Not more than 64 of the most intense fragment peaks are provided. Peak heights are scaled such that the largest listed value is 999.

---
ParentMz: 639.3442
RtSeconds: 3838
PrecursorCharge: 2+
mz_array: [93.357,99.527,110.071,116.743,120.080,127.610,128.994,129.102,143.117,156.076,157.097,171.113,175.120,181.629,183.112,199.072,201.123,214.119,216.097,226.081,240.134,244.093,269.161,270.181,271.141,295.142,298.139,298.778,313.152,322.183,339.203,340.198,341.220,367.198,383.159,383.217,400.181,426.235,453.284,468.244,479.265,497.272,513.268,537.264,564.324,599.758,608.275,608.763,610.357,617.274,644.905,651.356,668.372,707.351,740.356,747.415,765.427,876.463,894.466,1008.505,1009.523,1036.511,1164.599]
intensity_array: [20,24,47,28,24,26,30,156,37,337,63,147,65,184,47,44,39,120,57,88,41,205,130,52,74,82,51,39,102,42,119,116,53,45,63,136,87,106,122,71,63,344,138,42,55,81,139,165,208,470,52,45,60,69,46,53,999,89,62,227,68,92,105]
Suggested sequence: IGVNEPSQLAIH [confident]
PTMs: none | Precursor mass error: -2.9 ppm | Intensity explained: 67% | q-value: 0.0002 | Protein: Fructose-bisphosphate aldolase 6, cytosolic (FBA6, Q9SJQ9) | Organism: Arabidopsis thaliana | Measured neutral mass: 1276.674 Da
Marked peaks: immonium H 110.07 | int GV-CO 129.10 | a2 143.12 | y1 156.08 | int GV 157.10 | b2 171.11 | int VN 214.12 | int SQ 216.10 | int NE-H2O 226.08 | int NE 244.09 | y2 269.16 | b3 270.18 | int GVN 271.14 | int PSQ-H2O 295.14 | int PSQ 313.15 | y3 340.20 | b4-NH3 367.20 | y7^2 383.22 | int GVNE 400.18 | int PSQL 426.24 | y4 453.28 | int PSQLA 497.27 | b5 513.27 | int PSQLAI 610.36 | y6 668.37 | y7-H2O 747.42 | y7 765.43 | y8-H2O 876.46 | y8 894.47 | y9 1008.51 | b10 1009.52 | y11 1164.60

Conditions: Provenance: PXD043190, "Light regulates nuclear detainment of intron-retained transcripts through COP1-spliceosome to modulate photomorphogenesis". The biological material was derived from Arabidopsis thaliana. Experimental condition: genotype: DCS2 overexpression (YFP tag); treatment: immunoprecipitation bait DCS2 (YFP tag). Proteolysis: trypsin. Fragmentation: HCD; instrument: Orbitrap Fusion.